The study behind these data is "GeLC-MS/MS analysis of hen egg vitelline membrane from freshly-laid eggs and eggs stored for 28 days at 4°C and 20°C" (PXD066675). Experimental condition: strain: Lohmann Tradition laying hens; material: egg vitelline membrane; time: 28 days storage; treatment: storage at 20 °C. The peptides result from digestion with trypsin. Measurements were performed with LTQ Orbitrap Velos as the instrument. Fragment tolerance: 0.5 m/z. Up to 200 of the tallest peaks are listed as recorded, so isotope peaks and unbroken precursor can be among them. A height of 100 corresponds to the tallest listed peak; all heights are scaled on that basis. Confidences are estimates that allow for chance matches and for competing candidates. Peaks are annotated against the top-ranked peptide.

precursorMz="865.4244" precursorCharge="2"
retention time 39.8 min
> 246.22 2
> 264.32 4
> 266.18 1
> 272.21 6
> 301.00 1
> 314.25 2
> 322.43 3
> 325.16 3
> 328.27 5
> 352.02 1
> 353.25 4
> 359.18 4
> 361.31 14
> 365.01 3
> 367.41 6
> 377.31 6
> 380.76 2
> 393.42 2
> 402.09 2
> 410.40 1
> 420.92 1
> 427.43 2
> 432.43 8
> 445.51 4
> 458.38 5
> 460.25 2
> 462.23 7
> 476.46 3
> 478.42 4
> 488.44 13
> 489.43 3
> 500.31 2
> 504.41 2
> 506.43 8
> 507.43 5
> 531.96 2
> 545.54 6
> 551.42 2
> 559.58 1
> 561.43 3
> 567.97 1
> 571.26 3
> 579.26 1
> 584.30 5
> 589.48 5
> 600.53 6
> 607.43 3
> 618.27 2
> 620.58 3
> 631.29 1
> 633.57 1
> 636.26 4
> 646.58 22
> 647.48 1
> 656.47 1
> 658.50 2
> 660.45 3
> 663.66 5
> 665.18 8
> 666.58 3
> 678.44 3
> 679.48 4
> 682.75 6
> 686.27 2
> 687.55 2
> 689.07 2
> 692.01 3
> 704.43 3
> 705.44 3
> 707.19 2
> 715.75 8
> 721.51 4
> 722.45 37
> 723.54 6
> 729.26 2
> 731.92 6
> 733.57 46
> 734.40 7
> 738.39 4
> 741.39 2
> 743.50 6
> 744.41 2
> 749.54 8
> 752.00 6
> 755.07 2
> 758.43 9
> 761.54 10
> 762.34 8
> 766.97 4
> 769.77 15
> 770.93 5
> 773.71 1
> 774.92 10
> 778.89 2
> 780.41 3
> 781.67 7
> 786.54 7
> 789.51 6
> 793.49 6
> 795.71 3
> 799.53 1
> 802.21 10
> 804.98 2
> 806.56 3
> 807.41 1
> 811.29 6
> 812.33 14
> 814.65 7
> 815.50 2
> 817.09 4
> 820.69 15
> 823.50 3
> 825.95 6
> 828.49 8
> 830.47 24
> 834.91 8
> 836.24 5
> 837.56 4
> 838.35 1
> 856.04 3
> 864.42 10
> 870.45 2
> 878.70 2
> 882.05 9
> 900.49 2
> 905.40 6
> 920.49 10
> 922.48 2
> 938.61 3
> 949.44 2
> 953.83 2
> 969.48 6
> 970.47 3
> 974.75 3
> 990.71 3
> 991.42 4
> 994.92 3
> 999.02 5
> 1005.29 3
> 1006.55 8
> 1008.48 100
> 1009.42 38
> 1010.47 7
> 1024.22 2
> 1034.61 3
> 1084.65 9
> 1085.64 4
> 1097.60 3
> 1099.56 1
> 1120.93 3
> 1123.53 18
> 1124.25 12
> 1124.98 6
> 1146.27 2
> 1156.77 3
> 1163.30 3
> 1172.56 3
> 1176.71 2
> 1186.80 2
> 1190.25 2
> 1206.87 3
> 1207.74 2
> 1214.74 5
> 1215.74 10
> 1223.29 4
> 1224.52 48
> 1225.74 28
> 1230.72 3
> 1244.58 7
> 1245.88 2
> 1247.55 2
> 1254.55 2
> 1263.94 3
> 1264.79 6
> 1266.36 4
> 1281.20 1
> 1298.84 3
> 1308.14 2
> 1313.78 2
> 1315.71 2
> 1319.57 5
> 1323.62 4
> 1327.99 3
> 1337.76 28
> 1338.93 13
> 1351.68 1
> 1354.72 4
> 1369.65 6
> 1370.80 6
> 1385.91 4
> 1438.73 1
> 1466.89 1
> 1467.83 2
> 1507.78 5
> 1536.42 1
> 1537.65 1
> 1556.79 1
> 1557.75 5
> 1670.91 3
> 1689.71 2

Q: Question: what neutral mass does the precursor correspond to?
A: 1728.834 Da, the result of (m/z minus 1.00728) times 2.

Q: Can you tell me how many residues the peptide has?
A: It contains 15 residues.

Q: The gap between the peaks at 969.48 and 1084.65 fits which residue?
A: The gap equals 115.17 and corresponds to aspartate (D), which has a residue mass of 115.03.

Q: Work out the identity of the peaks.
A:
361.31 → y3
432.43 → y4
545.54 → y5
646.58 → y6
761.54 → y7
1008.48 → y9
1123.53 → y10
1224.52 → y11
1337.76 → y12
733.57 → y13²⁺
506.43 → b4
607.43 → b5
722.45 → b6
969.48 → b8
1084.65 → b9
1369.65 → b12
743.50 → y7-H2O
830.47 → y8-H2O
774.92 → y14-H2O²⁺
488.44 → b4-H2O
589.48 → b5-H2O
704.43 → b6-H2O
478.42 → a4
647.48 → y6 M+1
723.54 → b6 M+1
970.47 → b8 M+1
1009.42 → y9 M+1
1085.64 → b9 M+1
1338.93 → y12 M+1
1370.80 → b12 M+1

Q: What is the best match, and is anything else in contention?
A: YTKLTDC[+57.0215]SDTIASVR
Estimated confidence: 0.99
Not ruled out: nothing close

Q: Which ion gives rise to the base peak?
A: The ion observed at m/z 1008.48 is y9. It represents the last 9 residues (CSDTIASVR), charge 1+.

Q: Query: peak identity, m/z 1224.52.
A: That peak, m/z 1224.52, is y11: the last 11 residues (TDCSDTIASVR), charge 1+.